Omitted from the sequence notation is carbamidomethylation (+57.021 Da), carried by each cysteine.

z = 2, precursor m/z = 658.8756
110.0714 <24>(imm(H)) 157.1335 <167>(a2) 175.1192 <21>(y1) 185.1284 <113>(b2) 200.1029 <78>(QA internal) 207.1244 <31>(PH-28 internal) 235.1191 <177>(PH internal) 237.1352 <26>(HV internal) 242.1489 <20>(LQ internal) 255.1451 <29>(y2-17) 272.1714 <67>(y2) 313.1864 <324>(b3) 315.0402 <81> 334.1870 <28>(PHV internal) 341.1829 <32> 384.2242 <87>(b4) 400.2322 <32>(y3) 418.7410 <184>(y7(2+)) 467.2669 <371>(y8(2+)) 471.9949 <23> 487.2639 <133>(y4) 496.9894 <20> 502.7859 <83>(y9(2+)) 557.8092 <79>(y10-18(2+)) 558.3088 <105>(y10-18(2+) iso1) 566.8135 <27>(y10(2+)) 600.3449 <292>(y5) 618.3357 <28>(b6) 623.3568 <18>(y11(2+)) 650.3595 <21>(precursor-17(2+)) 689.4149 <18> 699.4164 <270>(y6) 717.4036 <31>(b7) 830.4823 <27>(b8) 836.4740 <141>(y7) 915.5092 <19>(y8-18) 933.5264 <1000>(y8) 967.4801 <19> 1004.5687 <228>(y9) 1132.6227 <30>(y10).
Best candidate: ALQAPHVLSQPR (confidence 0.99)
Explained intensity: 96%
Cleavages seen: 11 of 11
Taxon: Homo sapiens
Neutral mass: 1315.737 Da
Residues whose order the peaks leave open: none

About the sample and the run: Derived from Homo sapiens. Ion dissociation was performed by HCD.